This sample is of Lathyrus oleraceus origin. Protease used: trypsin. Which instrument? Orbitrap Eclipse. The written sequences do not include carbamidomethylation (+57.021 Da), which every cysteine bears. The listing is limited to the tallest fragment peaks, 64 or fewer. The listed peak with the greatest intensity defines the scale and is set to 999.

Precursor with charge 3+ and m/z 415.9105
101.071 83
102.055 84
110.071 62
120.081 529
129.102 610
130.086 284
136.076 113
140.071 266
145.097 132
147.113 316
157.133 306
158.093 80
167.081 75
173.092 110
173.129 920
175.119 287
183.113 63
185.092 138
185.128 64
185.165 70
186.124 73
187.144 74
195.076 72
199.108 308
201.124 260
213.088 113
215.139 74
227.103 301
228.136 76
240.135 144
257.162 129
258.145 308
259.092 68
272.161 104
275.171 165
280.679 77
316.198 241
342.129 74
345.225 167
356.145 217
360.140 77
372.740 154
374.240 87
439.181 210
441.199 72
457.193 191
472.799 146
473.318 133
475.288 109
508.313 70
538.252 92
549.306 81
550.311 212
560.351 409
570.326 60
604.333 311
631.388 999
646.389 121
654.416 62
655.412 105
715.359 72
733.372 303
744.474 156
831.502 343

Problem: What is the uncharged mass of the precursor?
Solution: Applying (m/z − 1.00728) × 3 yields 1244.710 Da.

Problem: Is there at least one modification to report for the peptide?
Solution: None to report.

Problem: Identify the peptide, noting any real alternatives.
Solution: ETALSIASKAVR
Confidence: 0.99

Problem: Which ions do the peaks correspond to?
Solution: [(631.388, "y6"), (560.351, "y5"), (831.502, "y8"), (175.119, "y1"), (316.198, "y6^2"), (345.225, "y3"), (744.474, "y7"), (372.740, "y7^2"), (472.799, "y9^2"), (473.318, "y4"), (257.162, "y2-17"), (213.088, "b2-18"), (272.161, "internal-ALS"), (102.055, "a1"), (158.093, "y1-17"), (280.679, "y5^2"), (508.313, "y10^2")]

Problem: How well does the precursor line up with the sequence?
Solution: Computed m/z 415.9102, giving +0.7 ppm error.

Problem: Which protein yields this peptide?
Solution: Protein TIC110, chloroplastic (TIC110, O24303, Pisum sativum), residues 582 to 593 (shared; other genes: 1).

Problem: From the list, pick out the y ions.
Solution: y1, y3, y4, y5, y6, y7, y8, y9 and y10.

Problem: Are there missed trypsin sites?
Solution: Yes, 1; the enzyme did not cut after K9.